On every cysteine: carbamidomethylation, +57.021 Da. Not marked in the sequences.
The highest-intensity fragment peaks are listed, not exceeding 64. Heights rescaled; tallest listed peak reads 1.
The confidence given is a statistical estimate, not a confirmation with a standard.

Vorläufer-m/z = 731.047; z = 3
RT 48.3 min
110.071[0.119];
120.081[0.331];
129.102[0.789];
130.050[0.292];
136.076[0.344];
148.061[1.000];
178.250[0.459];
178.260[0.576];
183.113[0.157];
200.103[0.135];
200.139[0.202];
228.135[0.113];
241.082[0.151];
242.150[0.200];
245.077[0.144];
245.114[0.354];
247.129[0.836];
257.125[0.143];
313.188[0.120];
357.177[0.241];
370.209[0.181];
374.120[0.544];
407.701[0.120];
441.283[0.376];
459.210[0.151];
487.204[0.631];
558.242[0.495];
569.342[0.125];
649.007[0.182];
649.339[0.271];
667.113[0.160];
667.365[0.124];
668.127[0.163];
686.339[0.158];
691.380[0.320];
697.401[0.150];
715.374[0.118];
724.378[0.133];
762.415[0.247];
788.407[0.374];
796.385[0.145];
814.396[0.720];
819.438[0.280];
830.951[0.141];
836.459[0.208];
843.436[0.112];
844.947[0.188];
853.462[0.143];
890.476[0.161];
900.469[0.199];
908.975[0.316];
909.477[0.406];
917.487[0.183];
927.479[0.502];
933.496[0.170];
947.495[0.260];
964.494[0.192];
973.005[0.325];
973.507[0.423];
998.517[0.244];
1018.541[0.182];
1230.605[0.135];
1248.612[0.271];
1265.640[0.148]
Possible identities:
1. [+42.0106]-SEDLAKQLASYKAQLQQVE - firm
PTMs: acetylation on the N-terminus
Theoretical neutral mass: 2190.1168 Da
Explained intensity: 63%
Bond coverage: 15 of 18
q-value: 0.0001
Protein's organism: Homo sapiens
Annotated peaks: 130.050 b1, 136.076 imm. Y, 148.061 y1, 200.103 int(AQ), 200.139 int(AK), 228.135 int(QV), 241.082 b2-H2O, 242.150 int(QL), 245.077 int(ED), 247.129 y2, 257.125 int(QQ), 313.188 int(QLA), 357.177 y3-H2O, 370.209 int(QLQ), 374.120 b3, 407.701 b7++, 441.283 int(LAKQ), 459.210 a4, 487.204 b4, 558.242 b5, 686.339 b6, 715.374 b13-H2O++, 724.378 b13++, 788.407 b14++, 796.385 b7-H2O, 814.396 b7, 844.947 b15++, 900.469 b16-NH3++, 908.975 b16++, 909.477 b8-H2O, 927.479 b8, 964.494 b17-NH3++, 973.005 b17++, 973.507 b17++ 13C, 998.517 b9, 1230.605 b11-H2O, 1248.612 b11

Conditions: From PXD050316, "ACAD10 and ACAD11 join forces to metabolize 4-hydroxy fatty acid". Source organism: Homo sapiens. The study examines how ACAD10 and ACAD11 metabolize 4-hydroxy fatty acids and how ACAD10 is internally cleaved during maturation. This dataset contains proteomic analysis of HA-tagged ACAD10 pulled down from HepG2 cells, used to map the internal cleavage site of ACAD10 by searching with trypsin or GluC (semi-specific) digestion settings. Conditions of this sample: material: cell lysate affinity pull-down; extract: anti-HA pull-down. The sample was digested using Glu-C. Setup: Orbitrap Fusion Lumos, HCD.